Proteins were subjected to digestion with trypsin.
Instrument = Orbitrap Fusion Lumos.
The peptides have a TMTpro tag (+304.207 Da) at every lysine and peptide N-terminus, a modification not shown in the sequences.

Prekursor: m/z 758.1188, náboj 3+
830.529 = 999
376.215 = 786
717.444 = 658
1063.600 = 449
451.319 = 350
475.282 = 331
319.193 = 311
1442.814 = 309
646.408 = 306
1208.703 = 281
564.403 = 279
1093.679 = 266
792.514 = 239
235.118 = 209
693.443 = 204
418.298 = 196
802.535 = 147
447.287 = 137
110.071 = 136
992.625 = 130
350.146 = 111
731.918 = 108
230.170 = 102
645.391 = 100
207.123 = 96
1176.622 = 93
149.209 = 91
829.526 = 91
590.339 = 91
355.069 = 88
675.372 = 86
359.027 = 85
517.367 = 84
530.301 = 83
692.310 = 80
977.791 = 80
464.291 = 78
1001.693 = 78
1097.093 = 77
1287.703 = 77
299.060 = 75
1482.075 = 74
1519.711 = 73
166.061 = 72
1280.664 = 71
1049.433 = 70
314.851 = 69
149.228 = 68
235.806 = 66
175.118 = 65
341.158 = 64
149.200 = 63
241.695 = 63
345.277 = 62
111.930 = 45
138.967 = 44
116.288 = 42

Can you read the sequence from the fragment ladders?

Precursor neutral mass is 2271.335 Da (m/z 758.1188, charge state 3+).

The y series is read from the C-terminus and starts from water plus a proton (19.018):
y1 451.319: +432.301 = K(+304.21)
y2 564.403: +113.084 = L/I
y3 693.443: +129.040 = E
y4 792.514: +99.071 = V
y6 992.625: +200.111 = a gap that fits L/I + S, or T + V (order open)
y7 1093.679: +101.054 = T
y8 1208.703: +115.024 = possibly D
y10 1442.814: +234.111 = a gap that fits A + Y, or F + S, or H + P (order open)
Subtract the last y ion from the whole peptide (MH+): 829.53 = a stretch of undetermined residues

The b series is read from the N-terminus and starts from a proton (1.007):
b1 418.298: +417.291 = L/I with the terminal +304.21
b2 517.367: +99.069 = V
b3 646.408: +129.041 = E
b4 717.444: +71.036 = A
b5 830.529: +113.085 = L/I

Putting the steps together: LVEAL<234.111><115.024>T<200.111>VELK. This is not a full sequence. L = Leu or Ile.

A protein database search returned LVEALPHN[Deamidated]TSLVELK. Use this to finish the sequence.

234.111: PH, 234.112 by calculation
115.024: N[Deamidated], 115.027 by calculation
200.111: SL, 200.116 by calculation
The whole peptide comes to 2271.334 Da, against 2271.335 measured.

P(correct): 99%
Explained peaks:
- imm(H), 110.071
- int PH-CO, 207.123
- int PH, 235.118
- int PHN[Deamidated], 350.146
- b1, 418.298
- y1, 451.319
- b2, 517.367
- y2, 564.403
- b8++, 590.339
- b3, 646.408
- b10-H2O++, 675.372
- y3, 693.443
- b4, 717.444
- b11-H2O++, 731.918
- y4, 792.514
- a5, 802.535
- b5, 830.529
- y6, 992.625
- y7, 1093.679
- y8, 1208.703
- y10, 1442.814